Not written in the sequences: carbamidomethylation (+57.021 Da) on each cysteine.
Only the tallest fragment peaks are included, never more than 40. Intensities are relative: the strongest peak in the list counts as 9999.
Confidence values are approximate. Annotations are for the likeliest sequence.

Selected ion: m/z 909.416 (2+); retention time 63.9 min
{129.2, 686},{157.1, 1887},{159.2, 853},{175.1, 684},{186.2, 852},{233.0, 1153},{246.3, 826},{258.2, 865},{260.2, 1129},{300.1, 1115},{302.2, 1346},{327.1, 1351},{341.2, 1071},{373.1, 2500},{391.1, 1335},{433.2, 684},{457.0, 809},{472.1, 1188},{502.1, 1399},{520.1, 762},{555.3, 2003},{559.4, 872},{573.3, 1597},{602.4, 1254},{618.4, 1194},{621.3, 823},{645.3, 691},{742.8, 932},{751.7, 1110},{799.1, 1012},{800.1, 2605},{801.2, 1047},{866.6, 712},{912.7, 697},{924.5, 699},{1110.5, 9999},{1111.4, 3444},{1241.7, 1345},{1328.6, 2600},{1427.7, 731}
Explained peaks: 175.1 y1+, 246.3 y2+, 799.1 y6+, 912.7 y7+, 1110.5 y9+, 1241.7 y10+, 1328.6 y11+, 1427.7 y12+, 233.0 b2+, 391.1 b4+, 157.1 y1-H2O+, 302.2 b3-H2O+, 373.1 b4-H2O+, 472.1 b5-H2O+, 559.4 b6-H2O+, 621.3 y5-H2O+ or y10++, 1111.4 y9+ M+1
Best candidate: TMSAVSMPTICETYAR (very strong)
Mods: only the fixed ones
Chemical formula: C75H124N20O26S3
Calculated mass: 1816.8158 Da
Intensity explained: 56%
Bonds covered: 9 of 15
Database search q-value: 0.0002
Protein: Uridylate kinase (pyrH, A0A2N9AT17)
Protein positions: 103-118
Organism: Methylorubrum extorquens

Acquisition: Sample source (organism): Methylorubrum extorquens PA1. Sample conditions: strain: PA1; material: bacterial cells. Proteins were cut into peptides with trypsin. Instrument = Orbitrap Fusion; fragmentation = HCD. Fragment tolerance: 0.5 m/z.